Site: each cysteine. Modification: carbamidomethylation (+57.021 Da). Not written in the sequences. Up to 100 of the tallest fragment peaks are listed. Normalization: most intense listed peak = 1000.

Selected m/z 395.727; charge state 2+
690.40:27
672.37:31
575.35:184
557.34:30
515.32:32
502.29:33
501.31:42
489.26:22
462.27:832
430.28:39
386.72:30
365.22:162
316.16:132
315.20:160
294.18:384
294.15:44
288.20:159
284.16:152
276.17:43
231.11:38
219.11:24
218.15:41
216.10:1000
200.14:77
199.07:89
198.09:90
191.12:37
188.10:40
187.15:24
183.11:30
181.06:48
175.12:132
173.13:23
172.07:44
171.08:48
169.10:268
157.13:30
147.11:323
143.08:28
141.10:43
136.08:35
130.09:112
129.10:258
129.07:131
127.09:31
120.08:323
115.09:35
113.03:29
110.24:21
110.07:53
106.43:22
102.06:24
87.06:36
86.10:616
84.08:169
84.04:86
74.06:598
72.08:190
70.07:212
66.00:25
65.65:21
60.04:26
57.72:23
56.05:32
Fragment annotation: 147.11 [y1]; 294.18 [y2]; 365.22 [y3]; 462.27 [y4]; 575.35 [y5]; 216.10 [b2]; 129.10 [y1-H2O]; 130.09 [y1-NH3]; 276.17 [y2-H2O]; 672.37 [y6-NH3]; 198.09 [b2-H2O]; 199.07 [b2-NH3]; 74.06 [a1]; 188.10 [a2]; 386.72 [precursor-H2O++]; 141.10 [PA-CO internal]; 169.10 [PA internal]; 191.12 [AF-CO internal]; 219.11 [AF internal]; 316.16 [PAF internal]; 70.07 [Imm-P]; 84.08 [Imm-K-NH3]; 86.10 [Imm-L/I]; 87.06 [Imm-N]; 120.08 [Imm-F]
Best hit: TNIPAFK, almost certain
Chemical formula: C37H59N9O10 | Calculated mass: 789.4385 Da | Bond coverage: 5 of 6 | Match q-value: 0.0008 | Residues the ladder does not order: T1-N2

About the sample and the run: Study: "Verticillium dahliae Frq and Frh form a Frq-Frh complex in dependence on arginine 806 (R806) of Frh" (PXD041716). Source organism: Verticillium dahliae JR2. Sample conditions: strain: JR2; material: mycelium; medium: simulated xylem medium; time: 2 days; extract: GFP pull-down eluate. Enzyme: trypsin. The mass spectrometer used for acquisition was Q Exactive HF. The software merged each recognised isotope cluster into one peak at charge 1.